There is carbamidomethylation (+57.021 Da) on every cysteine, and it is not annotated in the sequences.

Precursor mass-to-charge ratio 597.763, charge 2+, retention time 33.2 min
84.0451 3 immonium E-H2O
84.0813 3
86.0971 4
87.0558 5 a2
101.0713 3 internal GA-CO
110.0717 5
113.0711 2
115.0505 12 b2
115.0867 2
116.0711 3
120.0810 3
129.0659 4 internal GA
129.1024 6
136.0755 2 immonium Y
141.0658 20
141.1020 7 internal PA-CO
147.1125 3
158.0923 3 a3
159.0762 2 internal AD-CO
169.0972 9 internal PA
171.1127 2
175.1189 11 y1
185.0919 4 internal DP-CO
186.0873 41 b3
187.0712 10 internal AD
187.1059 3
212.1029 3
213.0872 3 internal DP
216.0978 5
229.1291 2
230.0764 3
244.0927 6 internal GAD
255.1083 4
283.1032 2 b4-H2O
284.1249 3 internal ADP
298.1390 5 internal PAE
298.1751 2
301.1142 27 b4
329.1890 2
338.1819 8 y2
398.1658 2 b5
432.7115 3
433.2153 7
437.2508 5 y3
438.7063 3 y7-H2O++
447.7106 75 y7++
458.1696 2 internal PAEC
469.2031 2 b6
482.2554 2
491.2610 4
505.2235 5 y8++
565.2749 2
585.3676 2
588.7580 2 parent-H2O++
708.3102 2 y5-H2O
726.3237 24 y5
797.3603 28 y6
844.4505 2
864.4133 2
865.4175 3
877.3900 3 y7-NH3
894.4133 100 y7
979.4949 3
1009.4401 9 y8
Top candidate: GGADPAECVYR
Match confidence: high
Modified residues: only the fixed ones
Chemical formula: C49H75N15O18S
Calculated mass: 1193.5135 Da
Matched intensity: 80%
Observed mass: 1193.511 Da
Stretches of unproven order: E7-C8

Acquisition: The specimen is from Methylocystis hydrogenophila. Digestion enzyme: trypsin. The mass spectrometer used for acquisition was Q Exactive.